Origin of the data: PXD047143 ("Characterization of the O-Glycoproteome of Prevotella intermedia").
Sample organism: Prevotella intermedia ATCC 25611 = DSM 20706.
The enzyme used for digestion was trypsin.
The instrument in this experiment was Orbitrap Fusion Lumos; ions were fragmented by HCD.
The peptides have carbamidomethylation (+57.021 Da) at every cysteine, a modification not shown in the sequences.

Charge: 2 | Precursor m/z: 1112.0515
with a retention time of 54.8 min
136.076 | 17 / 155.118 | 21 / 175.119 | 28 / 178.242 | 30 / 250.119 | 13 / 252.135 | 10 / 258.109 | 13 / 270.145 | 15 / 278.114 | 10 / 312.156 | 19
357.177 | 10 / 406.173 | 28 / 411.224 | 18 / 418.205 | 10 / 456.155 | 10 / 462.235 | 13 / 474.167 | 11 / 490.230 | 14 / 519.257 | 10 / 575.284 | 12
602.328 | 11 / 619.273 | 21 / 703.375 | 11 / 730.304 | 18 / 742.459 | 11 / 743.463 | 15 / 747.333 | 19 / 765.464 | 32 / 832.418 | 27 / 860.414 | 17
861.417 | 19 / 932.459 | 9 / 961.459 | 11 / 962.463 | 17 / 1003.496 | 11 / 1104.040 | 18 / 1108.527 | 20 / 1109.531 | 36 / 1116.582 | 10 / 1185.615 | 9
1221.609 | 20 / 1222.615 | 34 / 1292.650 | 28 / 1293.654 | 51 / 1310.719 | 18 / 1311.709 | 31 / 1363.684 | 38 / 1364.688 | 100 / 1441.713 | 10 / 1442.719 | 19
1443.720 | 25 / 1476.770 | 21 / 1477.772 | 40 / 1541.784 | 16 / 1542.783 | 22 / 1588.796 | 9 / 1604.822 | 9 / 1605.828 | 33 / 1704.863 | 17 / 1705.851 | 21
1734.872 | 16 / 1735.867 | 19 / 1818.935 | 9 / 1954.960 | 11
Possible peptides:
1. [Delta:H(2)C(2)]-KDGYEQIAALFEETAINER, probability 80%
Neutral mass: 2222.088 Da
Assignments: 136.08 imm(Y); 155.12 b1; 175.12 y1; 252.14 b2-H2O; 270.15 b2; 357.18 int. INE; 418.21 y3; 462.24 a4; 490.23 b4; 602.33 y5; 619.27 b5; 703.38 y6; 730.30 b6-NH3; 747.33 b6; 832.42 y7; 860.41 b7; 961.46 y8; 1108.53 y9; 1221.61 y10; 1292.65 y11; 1363.68 y12; 1476.77 y13; 1604.82 y14